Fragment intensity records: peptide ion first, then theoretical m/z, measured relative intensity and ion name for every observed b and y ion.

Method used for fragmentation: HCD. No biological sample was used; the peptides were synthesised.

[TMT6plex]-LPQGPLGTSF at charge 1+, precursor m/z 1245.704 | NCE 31
343.254 57.0 b1+,
440.307 6.0 b2+,
568.366 28.0 b3+,
621.324 17.0 y6+,
625.387 24.0 b4+,
678.346 28.0 y7+,
722.440 5.0 b5+,
806.404 3.0 y8+,
835.524 16.0 b6+,
892.545 14.0 b7+,
903.457 100.0 y9+,
993.593 12.0 b8+,
1080.625 10.0 b9+

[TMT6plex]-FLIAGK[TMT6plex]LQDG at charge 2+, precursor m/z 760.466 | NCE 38
377.239 100.0 b1+,
490.323 93.0 b2+,
544.865 45.0 b6++,
601.407 27.0 b7++,
603.407 67.0 b3+,
665.437 25.0 b8++,
674.444 40.0 b4+,
722.950 87.0 b9++,
789.467 8.0 y5+,
846.488 36.0 y6+,
917.525 57.0 y7+,
1030.609 28.0 y8+,
1143.693 29.0 y9+

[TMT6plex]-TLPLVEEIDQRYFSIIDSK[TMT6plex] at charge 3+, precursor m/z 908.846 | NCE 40
331.218 100.0 b1+,
376.276 20.0 y1+,
444.302 71.0 b2+,
463.308 100.0 y2+,
541.355 6.0 b3+,
578.335 25.0 y3+,
654.439 34.0 b4+,
679.388 5.0 y9++,
691.419 24.0 y4+,
743.417 91.0 y10++,
753.507 26.0 b5+,
762.435 3.0 b11++,
804.503 11.0 y5+,
857.472 8.0 y12++,
882.550 18.0 b6+,
891.535 18.0 y6+,
921.994 5.0 y13++,
961.017 6.0 b14++,
986.515 6.0 y14++,
1011.592 23.0 b7+,
1036.049 3.0 y15++,
1038.603 11.0 y7+,
1092.591 3.0 y16++,
1124.676 8.0 b8+,
1131.615 9.0 b17++,
1141.118 17.0 y17++,
1197.660 6.0 y18++,
1201.667 12.0 y8+,
1239.703 23.0 b9+

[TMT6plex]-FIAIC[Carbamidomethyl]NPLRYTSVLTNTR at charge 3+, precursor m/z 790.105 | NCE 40
175.119 52.0 y1+,
276.167 9.0 y2+,
377.239 26.0 b1+,
390.210 4.0 y3+,
490.323 18.0 b2+,
491.257 6.0 y4+,
561.360 36.0 b3+,
604.341 8.0 y5+,
657.881 4.0 b9++,
674.444 19.0 b4+,
703.410 3.0 y6+,
710.899 5.0 y12++,
767.920 4.0 y13++,
790.442 100.0 y7+,
833.453 17.0 b12++,
834.474 14.0 b5+,
882.987 10.0 b13++,
891.489 14.0 y8+,
904.478 5.0 y15++,
939.529 6.0 b14++,
939.996 13.0 y16++,
948.517 19.0 b6+,
996.538 14.0 y17++,
1054.553 20.0 y9+,
1097.598 8.0 b17++,
1158.654 4.0 b8+,
1420.791 5.0 y12+

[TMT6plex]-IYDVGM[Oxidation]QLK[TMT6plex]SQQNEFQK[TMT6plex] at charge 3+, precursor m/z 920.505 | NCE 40
343.254 50.0 b1+,
376.276 37.0 y1+,
504.334 23.0 y2+,
506.318 18.0 b2+,
621.345 100.0 b3+,
651.403 25.0 y3+,
720.413 17.0 b4+,
761.939 1.0 b9++,
777.434 20.0 b5+,
780.445 12.0 y4+,
797.951 7.0 y9++,
854.493 5.0 y10++,
894.488 16.0 y5+,
918.523 5.0 y11++,
924.470 2.0 b6+,
1022.547 11.0 y6+,
1052.528 2.0 b7+,
1150.605 8.0 y7+,
1165.612 1.0 b8+,
1192.620 1.0 b16++,
1237.637 21.0 y8+,
1594.895 3.0 y9+

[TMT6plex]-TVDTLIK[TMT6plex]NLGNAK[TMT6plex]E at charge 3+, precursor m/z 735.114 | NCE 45
331.218 63.0 b1+,
430.286 23.0 b2+,
505.318 25.0 y2+,
545.313 100.0 b3+,
576.355 16.0 y3+,
615.397 9.0 b7++,
646.361 52.0 b4+,
666.406 5.0 y8++,
672.419 13.0 b8++,
690.398 10.0 y4+,
722.948 3.0 y9++,
728.961 2.0 b9++,
747.420 30.0 y5+,
759.445 41.0 b5+,
814.493 5.0 b11++,
830.014 3.0 y11++,
860.504 11.0 y6+,
872.529 19.0 b6+,
887.527 2.0 y12++,
974.547 12.0 y7+,
1229.787 2.0 b7+

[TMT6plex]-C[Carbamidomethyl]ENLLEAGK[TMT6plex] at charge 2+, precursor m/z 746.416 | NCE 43
376.276 52.0 y1+,
390.201 47.0 b1+,
433.297 41.0 y2+,
504.334 49.0 y3+,
519.243 51.0 b2+,
633.286 100.0 b3+,
633.377 25.0 y4+,
746.370 53.0 b4+,
859.455 27.0 b5+,
988.497 17.0 b6+

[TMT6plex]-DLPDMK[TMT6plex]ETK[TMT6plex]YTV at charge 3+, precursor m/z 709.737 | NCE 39
219.134 1.0 y2+,
345.197 100.0 b1+,
458.281 30.0 b2+,
555.334 2.0 b3+,
579.833 3.0 b6++,
644.355 3.0 b7++,
663.905 2.0 y7++,
670.361 29.0 b4+,
694.878 2.0 b8++,
729.426 12.0 y8++,
739.455 3.0 y4+,
786.939 2.0 y9++,
801.401 2.0 b5+,
835.465 6.0 y10++,
840.503 6.0 y5+,
892.007 2.0 y11++,
969.545 3.0 y6+

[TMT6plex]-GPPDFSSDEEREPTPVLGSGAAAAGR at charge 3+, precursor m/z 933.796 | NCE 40
175.119 48.0 y1+,
232.140 11.0 y2+,
287.192 73.0 b1+,
303.178 11.0 y3+,
374.215 14.0 y4+,
384.244 15.0 b2+,
445.252 11.0 y5+,
513.788 3.0 y12++,
564.312 3.0 y13++,
573.310 18.0 y7+,
596.324 100.0 b4+,
660.342 15.0 y8+,
717.364 51.0 y9+,
723.839 16.0 b11++,
743.393 21.0 b5+,
755.410 21.0 y16++,
788.360 10.0 b12++,
819.932 25.0 y17++,
830.448 55.0 y10+,
836.886 3.0 b13++,
884.453 40.0 y18++,
887.410 29.0 b14++,
917.457 7.0 b7+,
929.516 12.0 y11+,
935.936 4.0 b15++,
941.966 3.0 y19++,
985.482 28.0 y20++,
1026.569 69.0 y12+,
1028.998 5.0 y21++,
1032.484 34.0 b8+,
1042.013 5.0 b17++,
1070.523 5.0 b18++,
1102.533 34.0 y22++,
1127.617 8.0 y13+,
1142.550 7.0 b20++,
1160.046 4.0 y23++,
1161.526 12.0 b9+,
1178.069 4.0 b21++,
1208.572 10.0 y24++,
1213.587 2.0 b22++,
1224.670 70.0 y14+,
1249.106 3.0 b23++,
1257.099 4.0 y25++,
1290.569 8.0 b10+,
1313.135 6.0 b25++,
1353.712 15.0 y15+

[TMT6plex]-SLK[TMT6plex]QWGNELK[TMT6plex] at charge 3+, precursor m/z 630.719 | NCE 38
309.705 1.0 y3++,
317.202 41.0 b1+,
376.276 100.0 y1+,
394.276 45.0 b3++,
430.286 23.0 b2+,
458.305 84.0 b4++,
489.360 72.0 y2+,
551.345 43.0 b5++,
579.855 34.0 b6++,
618.402 29.0 y3+,
636.877 42.0 b7++,
701.398 67.0 b8++,
730.935 20.0 y8++,
732.445 22.0 y4+,
757.940 23.0 b9++,
787.477 15.0 y9++,
789.467 75.0 y5+,
915.603 8.0 b4+,
975.546 30.0 y6+,
1101.682 3.0 b5+,
1103.605 15.0 y7+,
1272.746 2.0 b7+,
1401.789 3.0 b8+

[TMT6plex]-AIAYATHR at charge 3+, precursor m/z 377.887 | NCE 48
156.593 4.0 y2++,
175.119 34.0 y1+,
207.116 5.0 y3++,
301.207 100.0 b1+,
312.178 8.0 y2+,
413.226 7.0 y3+,
414.291 50.0 b2+,
484.263 6.0 y4+,
485.328 17.0 b3+

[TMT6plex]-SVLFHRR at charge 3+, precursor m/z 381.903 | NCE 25
166.114 4.0 y2++,
175.119 100.0 y1+,
234.643 26.0 y3++,
308.177 15.0 y4++,
317.202 9.0 b1+,
331.220 9.0 y2+,
364.719 3.0 y5++,
407.245 6.0 b5++,
414.254 9.0 y6++,
416.271 75.0 b2+,
468.279 28.0 y3+,
485.295 81.0 b6++,
529.355 77.0 b3+,
615.347 6.0 y4+,
676.423 41.0 b4+,
813.482 9.0 b5+